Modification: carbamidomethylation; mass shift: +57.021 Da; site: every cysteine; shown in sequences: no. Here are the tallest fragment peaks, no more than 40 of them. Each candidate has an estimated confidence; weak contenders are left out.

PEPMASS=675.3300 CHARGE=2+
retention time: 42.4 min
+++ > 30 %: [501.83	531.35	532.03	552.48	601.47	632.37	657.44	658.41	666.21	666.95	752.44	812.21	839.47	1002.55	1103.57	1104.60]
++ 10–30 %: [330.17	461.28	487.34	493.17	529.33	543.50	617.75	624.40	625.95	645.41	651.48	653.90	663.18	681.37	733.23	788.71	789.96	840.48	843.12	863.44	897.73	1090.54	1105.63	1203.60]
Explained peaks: 487.34 [y4], 624.40 [y5 +H], 681.37 [y6 +G], 752.44 [y7 +A], 839.47 [y8 +S], 1002.55 [y9 +Y], 501.83 [y9^2], 1103.57 [y10 +T], 552.48 [y10^2], 617.75 [y11^2 +M], 863.44 [b8], 1090.54 [b10 +NL], 1203.60 [b11 +L], 543.50 [y10-H2O^2], 330.17 [b3-H2O], 493.17 [b4-H2O], 666.21 [prec-H2O^2], 840.48 [y8+i]
Candidate sequences:
1. N[Deamidated]MTYSAGHNLLK, 99%
Modifications: deamidation on N1
Elemental formula: C58H92N16O19S
Precursor mass error: +0.7 ppm
Bonds covered: 10 of 11
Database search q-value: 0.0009
Protein: Klotho (KL, Q9UEF7)
Species: Homo sapiens
Neutral mass: 1348.645 Da

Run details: Organism(s): Homo sapiens. Recorded for this sample: method: Orbitrap Fusion Lumos, trypsin digest, CID. Cleaved with trypsin. Fragmentation | CID. Expect fragment mass errors of up to 0.5 m/z.